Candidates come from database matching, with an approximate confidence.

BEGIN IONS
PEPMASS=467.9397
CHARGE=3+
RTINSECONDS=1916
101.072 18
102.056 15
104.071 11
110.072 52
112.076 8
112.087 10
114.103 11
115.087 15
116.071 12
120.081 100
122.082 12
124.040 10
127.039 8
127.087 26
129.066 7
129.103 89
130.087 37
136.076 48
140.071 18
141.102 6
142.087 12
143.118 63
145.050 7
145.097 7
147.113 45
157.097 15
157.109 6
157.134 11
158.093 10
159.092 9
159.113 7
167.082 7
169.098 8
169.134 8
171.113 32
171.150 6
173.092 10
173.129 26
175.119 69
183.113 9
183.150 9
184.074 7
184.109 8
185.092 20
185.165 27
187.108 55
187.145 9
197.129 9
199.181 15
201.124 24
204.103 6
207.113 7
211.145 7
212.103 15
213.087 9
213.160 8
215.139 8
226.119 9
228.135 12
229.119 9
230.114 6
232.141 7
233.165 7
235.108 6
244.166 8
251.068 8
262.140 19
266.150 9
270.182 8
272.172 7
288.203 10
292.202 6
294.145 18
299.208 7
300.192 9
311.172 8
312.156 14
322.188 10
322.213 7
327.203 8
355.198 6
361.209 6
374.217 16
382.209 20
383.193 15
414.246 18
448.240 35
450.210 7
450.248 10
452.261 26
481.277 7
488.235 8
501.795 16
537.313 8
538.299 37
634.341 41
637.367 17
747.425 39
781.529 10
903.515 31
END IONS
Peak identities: 147.113 y(1); 262.140 y(2); 361.209 y(3); 448.240 y(4); 634.341 y(5); 747.425 y(6); 374.217 y(6)^2+; 903.515 y(8); 452.261 y(8)^2+; 501.795 y(9)^2+; 537.313 y(10)^2+; 637.367 y(12)^2+; 230.114 b(2); 129.103 y(1)-H2O; 130.087 y(1)-NH3; 212.103 b(2)-H2O; 213.087 b(2)-NH3; 311.172 b(3)-H2O; 312.156 b(3)-NH3; 382.209 b(4)-H2O; 383.193 b(4)-NH3; 481.277 b(5)-H2O; 538.299 b(6)-H2O; 101.072 a(1); 228.135 AVG internal; 270.182 VAV internal; 327.203 VAVG internal; 488.235 K(+58.01)SVD internal
Candidate sequences:
1) QTVAVGVIK(+58.01)SVDK | medium, 75%
Measured neutral mass: 1400.797 Da

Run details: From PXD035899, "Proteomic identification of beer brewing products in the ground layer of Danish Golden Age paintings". For digestion, trypsin was used. The spectra come from Q Exactive HF, and fragmentation was by HCD.